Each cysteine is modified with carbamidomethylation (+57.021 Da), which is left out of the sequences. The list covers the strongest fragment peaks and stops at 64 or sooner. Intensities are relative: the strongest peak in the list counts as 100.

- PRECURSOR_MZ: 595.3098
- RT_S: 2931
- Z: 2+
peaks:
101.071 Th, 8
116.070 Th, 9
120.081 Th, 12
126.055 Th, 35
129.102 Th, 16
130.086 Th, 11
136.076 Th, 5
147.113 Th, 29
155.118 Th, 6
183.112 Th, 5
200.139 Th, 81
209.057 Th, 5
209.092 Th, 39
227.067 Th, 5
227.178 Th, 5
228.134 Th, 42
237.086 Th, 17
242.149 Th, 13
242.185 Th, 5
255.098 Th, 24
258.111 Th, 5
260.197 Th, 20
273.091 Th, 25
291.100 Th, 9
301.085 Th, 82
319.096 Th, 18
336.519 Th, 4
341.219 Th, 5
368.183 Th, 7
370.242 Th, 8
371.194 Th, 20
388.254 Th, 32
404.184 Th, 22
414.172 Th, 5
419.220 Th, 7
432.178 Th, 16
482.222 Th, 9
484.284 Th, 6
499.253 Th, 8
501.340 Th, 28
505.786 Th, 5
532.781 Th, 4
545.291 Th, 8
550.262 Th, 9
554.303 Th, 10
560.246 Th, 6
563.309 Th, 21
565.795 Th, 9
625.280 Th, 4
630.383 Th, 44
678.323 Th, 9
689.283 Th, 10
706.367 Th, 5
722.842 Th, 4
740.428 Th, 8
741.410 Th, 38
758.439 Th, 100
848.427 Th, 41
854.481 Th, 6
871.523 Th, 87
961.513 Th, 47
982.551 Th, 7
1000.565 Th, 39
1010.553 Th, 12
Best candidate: (+42.01)-M(+15.99)EIQEIQLK (uncertain, 50%); (+42.01)-M(+15.99)ELQEIQLK (uncertain, 50%)
Peak annotations for the leading candidate:
758.439	y6
871.523	y7
301.085	b2-H2O
630.383	y5
1000.565	y8
741.410	y6-NH3
388.254	y3
147.113	y1
501.340	y4
255.098	b2-CH4SO
404.184	a3
563.309	prec-CH4SO++
260.197	y2
371.194	int EIQ
319.096	b2
129.102	y1-H2O
432.178	b3
242.149	int IQ
130.086	y1-NH3
689.283	b5
291.100	a2
740.428	y6-H2O
101.071	immonium Q
499.253	int QEIQ
370.242	y3-H2O
368.183	b3-CH4SO
982.551	y8-H2O
560.246	b4
414.172	b3-H2O
258.111	int QE
242.185	y2-H2O
625.280	b5-CH4SO

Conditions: Biological source: Homo sapiens. Proteins were digested with trypsin. Which fragmentation method? HCD.